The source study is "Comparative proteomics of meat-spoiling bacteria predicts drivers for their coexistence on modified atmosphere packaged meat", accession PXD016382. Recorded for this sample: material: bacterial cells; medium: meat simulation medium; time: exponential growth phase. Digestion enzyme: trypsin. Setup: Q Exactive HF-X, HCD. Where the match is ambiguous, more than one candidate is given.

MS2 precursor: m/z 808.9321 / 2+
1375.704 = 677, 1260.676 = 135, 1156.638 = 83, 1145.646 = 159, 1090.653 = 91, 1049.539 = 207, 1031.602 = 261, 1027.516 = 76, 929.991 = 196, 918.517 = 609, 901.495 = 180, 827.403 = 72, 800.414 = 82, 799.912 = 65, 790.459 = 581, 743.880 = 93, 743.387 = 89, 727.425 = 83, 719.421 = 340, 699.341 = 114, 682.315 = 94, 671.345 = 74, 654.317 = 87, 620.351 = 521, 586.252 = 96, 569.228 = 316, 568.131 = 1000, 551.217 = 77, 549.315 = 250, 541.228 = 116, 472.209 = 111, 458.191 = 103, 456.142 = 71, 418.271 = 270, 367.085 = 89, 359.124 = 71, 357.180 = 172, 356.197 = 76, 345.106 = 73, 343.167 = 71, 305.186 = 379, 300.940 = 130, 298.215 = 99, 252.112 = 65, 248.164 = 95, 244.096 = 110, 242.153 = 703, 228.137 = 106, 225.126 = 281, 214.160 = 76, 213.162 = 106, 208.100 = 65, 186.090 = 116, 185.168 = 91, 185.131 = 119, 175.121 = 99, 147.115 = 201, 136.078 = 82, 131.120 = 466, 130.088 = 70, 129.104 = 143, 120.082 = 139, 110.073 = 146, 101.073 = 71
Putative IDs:
#1 LQDDNLQAVAMLGTK (prob. 99%)
Mods: none | Calculated mass: 1615.8240 Da | Matched intensity: 67% | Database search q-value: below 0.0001 | Neutral mass: 1615.850 Da | Stretches of unproven order: L1-Q2
Explained peaks: 101.073 imm. Q, 129.104 y1-H2O, 130.088 y1-NH3, 147.115 y1, 214.160 a2, 225.126 b2-NH3, 228.137 int NL, 242.153 b2, 244.096 int QD, 248.164 y2, 305.186 y3, 343.167 int DNL, 345.106 int DDN, 356.197 int NLQ, 357.180 b3, 359.124 int QDD, 418.271 y4, 458.191 int DDNL, 472.209 b4, 549.315 y5, 569.228 b5-NH3, 586.252 b5, 620.351 y6, 671.345 a6, 682.315 b6-NH3, 699.341 b6, 719.421 y7, 743.387 y14-H2O 2+, 743.880 y14-NH3 2+, 790.459 y8, 800.414 prec-NH3 2+, 827.403 b7, 901.495 y9-NH3, 918.517 y9, 1031.602 y10, 1145.646 y11, 1260.676 y12, 1375.704 y13